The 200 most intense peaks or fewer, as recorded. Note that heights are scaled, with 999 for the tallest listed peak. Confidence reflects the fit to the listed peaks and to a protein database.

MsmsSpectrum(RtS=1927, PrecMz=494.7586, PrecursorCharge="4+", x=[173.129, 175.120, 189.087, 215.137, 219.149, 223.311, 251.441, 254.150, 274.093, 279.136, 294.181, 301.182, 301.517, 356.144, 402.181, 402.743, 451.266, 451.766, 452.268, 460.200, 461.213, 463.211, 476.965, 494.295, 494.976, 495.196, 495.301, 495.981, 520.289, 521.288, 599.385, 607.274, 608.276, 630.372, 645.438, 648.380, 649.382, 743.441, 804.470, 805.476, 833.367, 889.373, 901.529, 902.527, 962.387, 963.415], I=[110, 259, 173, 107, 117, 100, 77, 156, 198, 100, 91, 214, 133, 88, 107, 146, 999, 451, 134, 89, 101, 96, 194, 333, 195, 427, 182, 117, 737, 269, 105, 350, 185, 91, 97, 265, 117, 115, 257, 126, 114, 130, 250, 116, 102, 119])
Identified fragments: 175.120 [y1 +R]; 520.289 [y4 +PFT]; 648.380 [y5 +K]; 804.470 [y7 +GV]; 402.743 [y7²⁺]; 901.529 [y8 +P]; 451.266 [y8²⁺]; 301.182 [y8³⁺]; 460.200 [b4]; 607.274 [b5 +F]; 833.367 [b7 +PE]; 630.372 [y5-H2O]; 189.087 [a2]; 254.150 [int PGV]; 356.144 [int PEE]; 301.517 [y8³⁺ 13C]; 451.766 [y8²⁺ 13C]; 452.268 [y8²⁺ 13C2]; 521.288 [y4 13C]; 608.276 [b5 13C]; 649.382 [y5 13C]; 805.476 [y7 13C]; 902.527 [y8 13C]
Best hit: DTKDFPEELPGVKPFTR
Confidence: very strong
Elemental formula: C90H138N22O28; Calculated monoisotopic mass: 1975.0051 Da; Error: +0.1 ppm; Bonds covered: 8 of 16

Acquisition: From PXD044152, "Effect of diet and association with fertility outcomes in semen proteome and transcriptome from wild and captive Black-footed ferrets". The analysed material came from Mustela nigripes. Experimental condition: material: semen (pooled by diet group); method: C18 nanoLC 60 min, Orbitrap Exploris 480, data-dependent acquisition. The digestion used trypsin.